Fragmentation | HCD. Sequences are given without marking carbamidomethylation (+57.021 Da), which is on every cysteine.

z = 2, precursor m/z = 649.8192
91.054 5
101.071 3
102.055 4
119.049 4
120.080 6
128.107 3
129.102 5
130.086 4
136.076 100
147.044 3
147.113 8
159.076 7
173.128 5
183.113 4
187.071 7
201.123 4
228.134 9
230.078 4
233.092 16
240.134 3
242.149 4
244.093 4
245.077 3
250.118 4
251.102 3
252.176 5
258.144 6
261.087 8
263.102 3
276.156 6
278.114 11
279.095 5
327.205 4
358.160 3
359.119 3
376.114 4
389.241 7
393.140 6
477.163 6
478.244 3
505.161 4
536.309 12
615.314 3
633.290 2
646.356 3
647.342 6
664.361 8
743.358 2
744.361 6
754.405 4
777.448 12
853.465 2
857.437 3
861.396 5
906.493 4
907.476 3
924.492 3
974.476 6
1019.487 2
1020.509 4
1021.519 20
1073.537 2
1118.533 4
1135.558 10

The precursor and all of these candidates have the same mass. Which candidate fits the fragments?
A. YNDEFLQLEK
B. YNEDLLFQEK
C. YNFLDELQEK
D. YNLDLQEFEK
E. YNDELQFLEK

It's E: YNDELQFLEK. The matched b and y ions number 9 for A, 7 for B, 5 for C, 5 for D and 11 for E.

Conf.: 99%
Fragment annotation: {"136.08": "Imm-Y", "1021.52": "y8", "777.45": "y6", "536.31": "y4", "278.11": "b2", "1135.56": "y9", "664.36": "y5", "147.11": "y1", "261.09": "b2-17", "389.24": "y3", "258.14": "y2-18", "647.34": "y5-17", "393.14": "b3", "276.16": "y2", "120.08": "Imm-F", "129.10": "y1-18", "376.11": "b3-17", "130.09": "y1-17", "906.49": "y7", "102.06": "Imm-E", "505.16": "b4-17", "1118.53": "y9-17", "230.08": "internal ND", "250.12": "a2", "242.15": "internal LQ", "358.16": "internal DEL", "245.08": "internal DE", "101.07": "Imm-Q", "359.12": "internal NDE", "646.36": "y5-18"}